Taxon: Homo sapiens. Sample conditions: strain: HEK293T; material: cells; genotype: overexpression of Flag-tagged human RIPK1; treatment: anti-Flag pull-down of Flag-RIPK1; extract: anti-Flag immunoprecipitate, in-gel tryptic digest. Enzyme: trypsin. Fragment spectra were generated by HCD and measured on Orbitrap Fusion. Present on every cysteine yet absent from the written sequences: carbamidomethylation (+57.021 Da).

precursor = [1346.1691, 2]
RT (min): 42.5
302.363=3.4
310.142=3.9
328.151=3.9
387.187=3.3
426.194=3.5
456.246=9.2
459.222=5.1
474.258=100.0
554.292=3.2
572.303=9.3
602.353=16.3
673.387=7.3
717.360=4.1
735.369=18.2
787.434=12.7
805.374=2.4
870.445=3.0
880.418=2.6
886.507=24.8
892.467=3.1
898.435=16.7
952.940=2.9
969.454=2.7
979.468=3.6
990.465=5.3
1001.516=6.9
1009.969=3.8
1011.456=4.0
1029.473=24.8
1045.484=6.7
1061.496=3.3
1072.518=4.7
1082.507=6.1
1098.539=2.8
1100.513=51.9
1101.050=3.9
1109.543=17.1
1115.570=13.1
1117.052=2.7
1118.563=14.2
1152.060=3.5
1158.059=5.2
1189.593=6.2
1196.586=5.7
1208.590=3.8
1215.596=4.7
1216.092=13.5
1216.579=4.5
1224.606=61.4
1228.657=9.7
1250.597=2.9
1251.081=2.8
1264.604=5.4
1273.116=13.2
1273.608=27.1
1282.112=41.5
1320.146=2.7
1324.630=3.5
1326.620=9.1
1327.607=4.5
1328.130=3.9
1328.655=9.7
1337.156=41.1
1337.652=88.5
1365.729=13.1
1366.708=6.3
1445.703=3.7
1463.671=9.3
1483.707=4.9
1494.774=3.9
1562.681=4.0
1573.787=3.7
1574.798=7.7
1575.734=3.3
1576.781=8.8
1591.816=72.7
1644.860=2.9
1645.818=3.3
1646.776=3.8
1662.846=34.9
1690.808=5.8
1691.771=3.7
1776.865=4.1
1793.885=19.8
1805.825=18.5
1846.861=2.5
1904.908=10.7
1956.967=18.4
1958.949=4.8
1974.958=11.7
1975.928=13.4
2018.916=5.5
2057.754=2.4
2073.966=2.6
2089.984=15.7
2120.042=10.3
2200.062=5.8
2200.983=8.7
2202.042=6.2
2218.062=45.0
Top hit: KN[+0.9840]GGTLYYMAPEHLNDVNAKPTEK
Chance of being right: 98%
Precursor mass error: +8.4 ppm
Explained intensity: 84%
Cleavages seen: 21 of 23
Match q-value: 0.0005
Source protein: Receptor-interacting serine/threonine-protein kinase 1 (RIPK1, Q13546)
Protein's organism: Homo sapiens
Neutral mass: 2690.324 Da
Peaks accounted for:
int(PTE-H2O)	310.142
int(PTE)	328.151
y4-H2O	456.246
b5	459.222
y4	474.258
b6-H2O	554.292
b6	572.303
y5	602.353
y6	673.387
b7-H2O	717.360
b7	735.369
y7	787.434
a8	870.445
b8-H2O	880.418
y8	886.507
b8	898.435
b17++	952.940
y9	1001.516
b18++	1009.969
b9-H2O	1011.456
b9	1029.473
b19++	1045.484
a10	1072.518
b10-H2O	1082.507
y10-NH3	1098.539
b10	1100.513
b20++	1109.543
y10	1115.570
y19++	1117.052
b21++	1158.059
b22++	1208.590
y22-H2O++	1215.596
y22-NH3++	1216.092
y22++	1224.606
y11	1228.657
b23-NH3++	1264.604
b23++	1273.116
y23-NH3++	1273.608
y23++	1282.112
b12	1326.620
prec-H2O++	1337.156
prec-NH3++	1337.652
y12	1365.729
b13	1463.671
y13	1494.774
y14-H2O	1573.787
y14-NH3	1574.798
y14	1591.816
y15-H2O	1644.860
y15-NH3	1645.818
y15	1662.846
b15	1690.808
y16-NH3	1776.865
y16	1793.885
b16	1805.825
b17	1904.908
y17	1956.967
b18	2018.916
b19	2089.984
y18	2120.042
b20-H2O	2200.062
b20	2218.062